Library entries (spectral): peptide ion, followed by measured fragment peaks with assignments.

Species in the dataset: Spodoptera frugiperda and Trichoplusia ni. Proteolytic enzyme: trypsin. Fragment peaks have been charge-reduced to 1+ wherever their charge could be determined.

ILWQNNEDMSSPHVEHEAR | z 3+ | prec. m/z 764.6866
129.135	6	?
132.081	6	?
136.074	6	?
140.497	6	?
147.390	11	?
147.397	31	?
149.142	7	?
159.092	100	immonium W
159.113	17	?
170.060	17	?
178.211	25	?
187.106	6	?
199.181	44	a2
227.175	15	b2
246.156	34	y2
260.108	13	?
315.147	14	int(WQ)
373.198	32	?
393.251	16	?
487.747	12	y8^2
506.338	9	?
512.260	15	y4
520.261	9	?
531.258	10	y9^2
575.273	10	?
740.369	21	y6
746.367	10	?
762.428	28	?
819.354	14	y14^2
868.371	13	?
876.377	35	y15^2
877.401	11	?
923.382	10	?
940.888	12	?
974.481	90	y8
1025.443	10	?
1033.441	16	y17^2
1061.526	12	y9
1062.508	11	?
1106.247	9	?
1130.641	51	?
1131.626	28	?
1141.567	9	?
1148.520	25	?
1149.553	11	?
1262.220	9	?
1279.589	21	y11
1280.592	73	?
1394.600	11	y12
1862.782	98	y16-17
Est. probability: 99%

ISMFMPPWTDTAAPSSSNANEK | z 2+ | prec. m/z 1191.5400
224.329	1	?
225.182	1	?
251.121	2	int(MF-28)
279.118	2	int(MF)
282.534	2	?
314.154	7	b3-18
332.163	3	b3
366.147	10	int(SMF)
370.179	2	?
381.194	2	int(PPW)
422.914	1	?
461.224	2	b4-18
479.234	2	b4
482.244	3	int(PPWT)
534.274	2	?
597.270	5	int(PPWTD)
749.350	2	y7
769.345	5	?
812.407	2	?
840.391	14	?
878.401	2	y17-17^2
933.427	32	y9
1004.470	6	y10
1075.493	2	y11
1176.565	5	y12
1291.589	3	y13
1392.632	7	y14
1405.421	2	?
1578.695	2	y15
1675.742	6	y16
1676.768	3	?
1754.865	2	?
1755.775	2	y17-17
1772.811	100	y17
1773.777	15	?
Est. probability: 99%